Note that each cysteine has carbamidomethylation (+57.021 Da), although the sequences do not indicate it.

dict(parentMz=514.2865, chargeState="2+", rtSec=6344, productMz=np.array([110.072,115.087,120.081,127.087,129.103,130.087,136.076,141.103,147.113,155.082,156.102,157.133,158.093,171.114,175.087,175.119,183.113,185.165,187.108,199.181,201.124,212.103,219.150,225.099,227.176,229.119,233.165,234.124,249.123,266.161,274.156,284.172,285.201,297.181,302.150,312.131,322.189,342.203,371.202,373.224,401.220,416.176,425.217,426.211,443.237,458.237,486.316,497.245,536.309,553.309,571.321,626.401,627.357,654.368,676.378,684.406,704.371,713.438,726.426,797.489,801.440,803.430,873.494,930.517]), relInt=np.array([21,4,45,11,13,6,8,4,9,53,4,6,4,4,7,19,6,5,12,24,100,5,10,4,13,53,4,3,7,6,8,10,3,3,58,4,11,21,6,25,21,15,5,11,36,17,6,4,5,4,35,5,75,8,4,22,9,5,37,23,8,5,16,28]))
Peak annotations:
ion	m/z
y1	175.119
y4	443.237
y6	627.357
y7	726.426
y8	873.494
y9	930.517
b2	155.082
b3	302.150
b4	401.220
y1-NH3	158.093
y4-NH3	426.211
y5-NH3	497.245
a2	127.087
a3	274.156
a4	373.224
internal-PN	212.103
immonium F	120.081
Proposed sequence: PGFVLAPNGR (confidence 99%)
Modified residues: none; Molecular formula: C47H74N14O12; Calculated monoisotopic mass: 1026.5611 Da; Explained intensity: 45%; Source protein: Fibrillin-2 (FBN2, P35556); Residues: 645-654; Species: Homo sapiens; Precursor neutral mass: 1026.558 Da; Order taken from the database: L5-A6, P7-G9

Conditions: Species of origin: Homo sapiens. The sample: strain: HEK293T; material: cells; method: Q Exactive, data-dependent MS/MS. Cleaved with trypsin. Fragmented using HCD.